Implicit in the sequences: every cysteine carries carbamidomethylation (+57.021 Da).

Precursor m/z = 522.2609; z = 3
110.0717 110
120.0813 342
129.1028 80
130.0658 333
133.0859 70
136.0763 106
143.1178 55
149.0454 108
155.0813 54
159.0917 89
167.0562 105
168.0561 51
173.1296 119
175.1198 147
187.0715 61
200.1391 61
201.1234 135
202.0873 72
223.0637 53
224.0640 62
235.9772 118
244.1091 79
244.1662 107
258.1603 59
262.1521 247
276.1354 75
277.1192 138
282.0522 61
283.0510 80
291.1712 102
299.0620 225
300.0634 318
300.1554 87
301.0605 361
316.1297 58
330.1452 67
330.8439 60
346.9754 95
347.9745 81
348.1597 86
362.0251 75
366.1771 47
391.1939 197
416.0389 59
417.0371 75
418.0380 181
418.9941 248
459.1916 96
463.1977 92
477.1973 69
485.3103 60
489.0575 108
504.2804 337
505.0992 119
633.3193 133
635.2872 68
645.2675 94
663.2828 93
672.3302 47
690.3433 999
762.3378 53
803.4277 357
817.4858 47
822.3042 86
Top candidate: EAFEWVIGEIESR
Confidence in the match: confident
Monoisotopic mass: 1563.7569 Da
Intensity explained: 47%
Cleavages seen: 10 of 12
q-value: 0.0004
Observed mass: 1563.761 Da
Order not fixed by the main ion series: E1-F3
Fragment assignments:
120.08  F immonium
159.09  W immonium
175.12  y1
187.07  int. GE
262.15  y2
277.12  int. FE
300.16  int. IGE
316.13  int. EW
330.15  b3-H2O
348.16  b3
391.19  y3
459.19  b4-H2O
463.20  int. FEW
477.20  b4
504.28  y4
633.32  y5
635.29  a5
645.27  b5-H2O
663.28  b5
672.33  y6-H2O
690.34  y6
762.34  b6
803.43  y7

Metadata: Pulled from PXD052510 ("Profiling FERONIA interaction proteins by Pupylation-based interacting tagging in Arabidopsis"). Taxonomy: Arabidopsis thaliana. Sample conditions: strain: Col-0; extract: anti-FLAG immunoprecipitation of pupylated proteins. Enzyme: trypsin. Fragment spectra were generated by HCD and measured on Orbitrap Fusion Lumos.